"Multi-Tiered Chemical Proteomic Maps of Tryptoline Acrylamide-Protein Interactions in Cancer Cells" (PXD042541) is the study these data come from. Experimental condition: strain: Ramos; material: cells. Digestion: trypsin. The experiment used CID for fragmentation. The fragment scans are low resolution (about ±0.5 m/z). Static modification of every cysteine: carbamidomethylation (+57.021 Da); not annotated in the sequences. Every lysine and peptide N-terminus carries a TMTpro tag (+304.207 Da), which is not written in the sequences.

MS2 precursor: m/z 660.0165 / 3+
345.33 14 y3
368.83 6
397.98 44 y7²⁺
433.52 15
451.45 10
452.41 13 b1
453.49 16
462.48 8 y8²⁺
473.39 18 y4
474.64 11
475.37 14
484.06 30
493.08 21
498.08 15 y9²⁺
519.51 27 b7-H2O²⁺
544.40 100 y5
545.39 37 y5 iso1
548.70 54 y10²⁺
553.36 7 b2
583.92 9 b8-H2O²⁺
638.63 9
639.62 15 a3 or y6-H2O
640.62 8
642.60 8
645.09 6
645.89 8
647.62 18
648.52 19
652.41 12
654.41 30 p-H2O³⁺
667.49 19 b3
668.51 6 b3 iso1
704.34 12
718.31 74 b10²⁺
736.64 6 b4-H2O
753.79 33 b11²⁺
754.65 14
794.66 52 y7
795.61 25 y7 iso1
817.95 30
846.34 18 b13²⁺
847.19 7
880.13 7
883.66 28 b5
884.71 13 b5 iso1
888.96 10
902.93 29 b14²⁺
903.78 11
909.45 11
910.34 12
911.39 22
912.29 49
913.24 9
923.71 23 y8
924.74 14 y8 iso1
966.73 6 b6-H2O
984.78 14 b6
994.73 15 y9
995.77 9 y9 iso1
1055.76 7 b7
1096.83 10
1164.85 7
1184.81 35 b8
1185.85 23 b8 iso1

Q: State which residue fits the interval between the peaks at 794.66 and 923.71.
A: The gap equals 129.05 and corresponds to glutamate (E), which has a residue mass of 129.04.

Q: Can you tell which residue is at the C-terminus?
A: Arginine [R].

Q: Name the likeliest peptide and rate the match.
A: FTNSETAEHIAQGLR
Confidence in the match: high, 99%

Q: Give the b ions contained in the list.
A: b1, b2, b3, b5, b6, b7, b8, b10, b11, b13 and b14.

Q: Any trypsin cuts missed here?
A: No missed cleavages.

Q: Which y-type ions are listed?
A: y3, y4, y5, y7, y8, y9 and y10.

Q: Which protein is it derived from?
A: Tyrosine-protein kinase BTK (BTK, Q06187), residues 601 to 615.